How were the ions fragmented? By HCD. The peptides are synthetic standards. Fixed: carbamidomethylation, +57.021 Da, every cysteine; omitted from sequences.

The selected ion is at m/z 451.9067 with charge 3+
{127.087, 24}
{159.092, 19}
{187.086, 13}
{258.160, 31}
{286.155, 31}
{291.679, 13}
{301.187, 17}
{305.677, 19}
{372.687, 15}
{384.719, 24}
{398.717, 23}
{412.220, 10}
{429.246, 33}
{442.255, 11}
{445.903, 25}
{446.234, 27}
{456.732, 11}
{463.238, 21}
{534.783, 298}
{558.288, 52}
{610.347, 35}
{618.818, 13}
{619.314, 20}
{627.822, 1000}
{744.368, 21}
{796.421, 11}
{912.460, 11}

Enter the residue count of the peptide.
11 residues.

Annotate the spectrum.
159.092 = imm W; 258.160 = a2; 286.155 = b2; 301.187 = y3; 305.677 = b5(2+); 372.687 = y6(2+); 398.717 = b6(2+); 412.220 = y4-17; 429.246 = y4; 442.255 = b3; 445.903 = p-18(3+); 446.234 = p-17(3+); 456.732 = y8(2+); 463.238 = b7(2+); 534.783 = y9(2+); 558.288 = y5; 610.347 = b5; 618.818 = y10-18(2+); 619.314 = y10-17(2+); 627.822 = y10(2+); 744.368 = y6; 796.421 = b6; 912.460 = y8

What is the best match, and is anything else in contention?
1. VWRPAWEQGPK, 99%